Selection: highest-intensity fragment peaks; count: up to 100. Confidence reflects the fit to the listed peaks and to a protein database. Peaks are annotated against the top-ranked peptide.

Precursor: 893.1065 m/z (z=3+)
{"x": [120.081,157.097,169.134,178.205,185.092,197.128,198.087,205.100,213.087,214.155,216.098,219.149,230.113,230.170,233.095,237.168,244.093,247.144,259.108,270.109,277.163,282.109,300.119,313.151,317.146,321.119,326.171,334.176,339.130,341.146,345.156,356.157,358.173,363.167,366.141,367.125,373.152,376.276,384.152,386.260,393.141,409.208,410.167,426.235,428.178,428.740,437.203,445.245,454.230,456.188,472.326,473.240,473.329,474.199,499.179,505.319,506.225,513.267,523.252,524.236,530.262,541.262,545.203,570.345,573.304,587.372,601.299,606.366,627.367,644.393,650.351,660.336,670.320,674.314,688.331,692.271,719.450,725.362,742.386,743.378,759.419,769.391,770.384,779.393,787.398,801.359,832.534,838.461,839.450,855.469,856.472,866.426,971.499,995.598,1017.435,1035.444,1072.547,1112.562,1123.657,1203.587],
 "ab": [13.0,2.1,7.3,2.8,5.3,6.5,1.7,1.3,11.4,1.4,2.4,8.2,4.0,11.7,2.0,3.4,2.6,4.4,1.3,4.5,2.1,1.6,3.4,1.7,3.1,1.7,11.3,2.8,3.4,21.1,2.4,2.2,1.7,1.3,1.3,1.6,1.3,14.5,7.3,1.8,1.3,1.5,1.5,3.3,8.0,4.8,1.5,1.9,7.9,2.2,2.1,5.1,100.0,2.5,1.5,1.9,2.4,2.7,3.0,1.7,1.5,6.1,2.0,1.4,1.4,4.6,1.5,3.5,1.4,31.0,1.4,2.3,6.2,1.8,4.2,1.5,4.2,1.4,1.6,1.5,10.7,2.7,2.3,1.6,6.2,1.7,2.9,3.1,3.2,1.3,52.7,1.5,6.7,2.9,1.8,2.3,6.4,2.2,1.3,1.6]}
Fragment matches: 120.081: immonium F, 157.097: int SP-CO, 169.134: int PV-CO, 185.092: int SP, 197.128: int PV, 198.087: int GGT-H2O, 205.100: int TM-CO, 213.087: int PD, 216.098: int GGT, 219.149: a2, 230.170: cleaved tag, 233.095: int TM, 237.168: y2^2, 244.093: int DQ, 247.144: b2, 270.109: int PDG, 282.109: int SPD-H2O, 300.119: int SPD, 326.171: int PVE, 334.176: b3, 341.146: int PDQ, 363.167: int FGGT, 376.276: y1, 384.152: int PDGN, 428.178: int SPDQ, 428.740: y6^2, 454.230: int PDQL, 473.240: int PVEF, 473.329: y2, 530.262: int PVEFG, 570.345: y3-NH3, 587.372: y3, 627.367: y4-NH3, 644.393: y4, 650.351: int PDQLPV, 674.314: b6, 742.386: y5-NH3, 759.419: y5, 769.391: b7-H2O, 787.398: b7, 838.461: y6-H2O, 839.450: y6-NH3, 856.472: y6, 971.499: y7, 1072.547: y8, 1112.562: b10, 1203.587: y9
Potential peptides:
* FVSPDQLPVEFGGTMTDPDGNPK[+229.1629] 99%
Modifications: a TMT 6/10/11-plex tag on K23
Chemical formula: C116[13C]4H182N27[15N]O39S
Theoretical neutral mass: 2676.2944 Da
Share of listed intensity explained: 78%
Cleavages seen: 14 of 22
Species: Mus musculus

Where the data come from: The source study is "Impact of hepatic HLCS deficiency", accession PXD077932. Sampled organism(s): Mus musculus. Sample details: run type: fraction series; material: liver; genotype: Hlcs floxed; time: 24 h fasted; tmt mix: eGFP-injected control and iCre-injected Hlcs liver knockout; fraction: 14. Proteolytic enzyme: trypsin. Instrument: Orbitrap Fusion Lumos (fragmentation by HCD).